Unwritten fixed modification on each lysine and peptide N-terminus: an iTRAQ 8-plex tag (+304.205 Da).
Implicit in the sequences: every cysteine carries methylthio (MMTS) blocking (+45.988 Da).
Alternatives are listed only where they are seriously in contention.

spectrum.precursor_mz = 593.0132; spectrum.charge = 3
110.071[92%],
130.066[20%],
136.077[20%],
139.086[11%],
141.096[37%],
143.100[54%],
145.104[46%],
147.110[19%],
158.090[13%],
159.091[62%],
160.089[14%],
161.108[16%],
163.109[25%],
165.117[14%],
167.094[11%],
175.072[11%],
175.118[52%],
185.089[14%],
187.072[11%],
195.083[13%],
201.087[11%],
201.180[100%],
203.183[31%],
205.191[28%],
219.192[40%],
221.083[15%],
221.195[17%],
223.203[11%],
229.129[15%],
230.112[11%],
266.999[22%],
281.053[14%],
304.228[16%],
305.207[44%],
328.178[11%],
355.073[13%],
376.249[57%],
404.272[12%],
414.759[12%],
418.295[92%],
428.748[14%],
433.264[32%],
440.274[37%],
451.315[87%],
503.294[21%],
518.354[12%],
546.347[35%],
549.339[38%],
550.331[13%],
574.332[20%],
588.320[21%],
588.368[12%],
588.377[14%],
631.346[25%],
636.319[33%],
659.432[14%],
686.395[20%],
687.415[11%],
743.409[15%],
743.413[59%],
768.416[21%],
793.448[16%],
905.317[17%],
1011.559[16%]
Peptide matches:
- AGIIQDTWHK, probability 98%
PTMs: only the fixed ones; Formula: C67[13C]14H129N21[15N]2O21; Calculated monoisotopic mass: 1776.0144 Da; Mass error: +1.9 ppm; Intensity explained: 23%; Protein: Ribosome-binding protein 1 (RRBP1, Q9P2E9); Protein positions: 678-687; Taxon: Homo sapiens; Precursor neutral mass: 1776.018 Da; Order not fixed by the main ion series: Q5-W8
Marked peaks: 110.071 = immonium H; 451.315 = y1; 159.091 = immonium W; 376.249 = b1; 546.347 = b3; 433.264 = b2; 588.377 = y2; 659.432 = b4; 518.354 = a3

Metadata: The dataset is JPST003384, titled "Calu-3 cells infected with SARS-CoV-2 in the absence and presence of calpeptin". Species sampled: Homo sapiens. The sample: strain: Calu-3; material: cells. For digestion, trypsin was used. Which instrument? TripleTOF 5600.